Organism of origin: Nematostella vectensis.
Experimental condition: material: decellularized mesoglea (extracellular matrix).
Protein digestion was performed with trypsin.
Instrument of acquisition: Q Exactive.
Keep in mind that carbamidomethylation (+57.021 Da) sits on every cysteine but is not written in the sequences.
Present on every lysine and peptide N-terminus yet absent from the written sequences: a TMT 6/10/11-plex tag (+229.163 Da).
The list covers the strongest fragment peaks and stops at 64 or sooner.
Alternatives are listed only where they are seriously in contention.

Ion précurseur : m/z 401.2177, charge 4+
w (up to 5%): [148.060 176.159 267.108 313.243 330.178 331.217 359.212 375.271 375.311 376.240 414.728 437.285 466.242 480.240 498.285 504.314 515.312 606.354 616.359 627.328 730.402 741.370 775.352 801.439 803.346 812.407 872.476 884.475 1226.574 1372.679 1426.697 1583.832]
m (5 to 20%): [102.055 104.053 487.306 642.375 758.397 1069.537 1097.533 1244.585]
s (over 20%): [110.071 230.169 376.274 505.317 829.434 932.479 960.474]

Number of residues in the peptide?
Number of residues: 9.

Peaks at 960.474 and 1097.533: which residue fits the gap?
Gap of 137.059 observed, consistent with residue mass 137.059 for histidine (H).

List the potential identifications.
ERENAMHEK
ID confidence: 0.99
Alternatives: none close

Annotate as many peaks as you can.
[(102.06, "immonium E"), (104.05, "immonium M"), (110.07, "immonium H"), (230.17, "intact tag"), (267.11, "internal-HE"), (331.22, "a1"), (359.21, "b1"), (376.27, "y1"), (487.31, "y2-H2O"), (498.29, "b2-NH3"), (505.32, "y2"), (515.31, "b2"), (616.36, "a3"), (627.33, "b3-NH3"), (642.38, "y3"), (730.40, "a4"), (741.37, "b4-NH3"), (758.40, "b4"), (801.44, "a5"), (812.41, "b5-NH3"), (829.43, "b5"), (932.48, "a6"), (960.47, "b6"), (1069.54, "a7"), (1097.53, "b7"), (1226.57, "b8")]

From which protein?
FERM domain-containing protein (NEMVEDRAFT_v1g247943, A7SXF9), residues 408 to 416.

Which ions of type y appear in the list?
y1, y2 and y3.

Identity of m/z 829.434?
Ion: b5. m/z: 829.434. Corresponds to the first 5 residues (ERENA), charge 1+.